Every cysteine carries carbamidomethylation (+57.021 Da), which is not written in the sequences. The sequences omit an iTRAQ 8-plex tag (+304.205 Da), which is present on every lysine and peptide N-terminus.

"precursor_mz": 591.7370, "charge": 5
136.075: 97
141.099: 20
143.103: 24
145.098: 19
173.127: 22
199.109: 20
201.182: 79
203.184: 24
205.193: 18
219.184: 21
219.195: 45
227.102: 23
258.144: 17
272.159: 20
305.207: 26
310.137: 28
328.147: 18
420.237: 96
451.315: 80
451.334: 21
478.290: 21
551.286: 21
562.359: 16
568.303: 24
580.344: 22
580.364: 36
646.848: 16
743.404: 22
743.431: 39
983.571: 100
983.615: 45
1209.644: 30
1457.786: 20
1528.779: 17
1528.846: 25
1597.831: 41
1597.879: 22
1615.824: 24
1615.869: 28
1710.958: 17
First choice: DMKPETFASLVSALLYEK
Estimated probability: 99%
Modified residues: only the fixed ones
Molecular formula: C114[13C]21H220N29[15N]3O38S
Calculated mass: 2953.6603 Da
Precursor error: -3.9 ppm
Share of listed intensity explained: 53%
Backbone bonds with an ion: 9 of 17
Source protein: Proteasome subunit beta (Ahy_A05g022541, A0A445D0T6)
Protein positions: 81-98
Protein's organism: Arachis hypogaea
Observed mass: 2953.649 Da
Marked peaks: 451.315 = y1, 580.364 = y2, 743.431 = y3, 420.237 = b1, 551.286 = b2, 983.571 = b3, 1457.786 = b7, 1528.846 = b8, 1615.869 = b9, 562.359 = y2-H2O, 646.848 = b6-H2O(2+), 1597.831 = b9-H2O, 1710.958 = b10-H2O, 199.109 = internal-PE-CO, 227.102 = internal-PE, 258.144 = internal-VSA, 136.075 = immonium Y

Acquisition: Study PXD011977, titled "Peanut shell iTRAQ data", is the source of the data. The sample was prepared from Arachis hypogaea. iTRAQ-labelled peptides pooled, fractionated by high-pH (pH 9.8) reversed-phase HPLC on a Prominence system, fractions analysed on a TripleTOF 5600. Sample conditions: run type: fraction series; material: shell; extract: high-pH reversed-phase peptide fraction; itraq channels: mixed treatment conditions. Cleaved with trypsin. The instrument in this experiment was TripleTOF 5600.